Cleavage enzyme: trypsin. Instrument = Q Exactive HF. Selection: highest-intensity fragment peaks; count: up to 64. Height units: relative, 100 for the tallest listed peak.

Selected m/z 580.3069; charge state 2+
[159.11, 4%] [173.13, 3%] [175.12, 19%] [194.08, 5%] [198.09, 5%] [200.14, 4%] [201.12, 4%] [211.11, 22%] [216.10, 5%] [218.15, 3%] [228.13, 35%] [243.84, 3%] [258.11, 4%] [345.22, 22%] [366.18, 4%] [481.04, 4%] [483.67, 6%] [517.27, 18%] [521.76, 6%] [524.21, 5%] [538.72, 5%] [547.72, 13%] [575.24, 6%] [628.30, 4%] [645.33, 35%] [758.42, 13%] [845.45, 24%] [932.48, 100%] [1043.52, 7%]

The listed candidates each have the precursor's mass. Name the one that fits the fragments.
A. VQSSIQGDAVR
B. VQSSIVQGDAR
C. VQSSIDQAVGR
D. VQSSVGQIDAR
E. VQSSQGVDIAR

A, VQSSIQGDAVR.

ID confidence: 0.99
Assignments: internal SI-CO (173.13), y1 (175.12), internal QS-H2O (198.09), a2 (200.14), internal SI (201.12), b2-NH3 (211.11), internal QS (216.10), b2 (228.13), y3 (345.22), y5 (517.27), y10-H2O^2 (521.76), y6-NH3 (628.30), y6 (645.33), y7 (758.42), y8 (845.45), y9 (932.48), y10-NH3 (1043.52)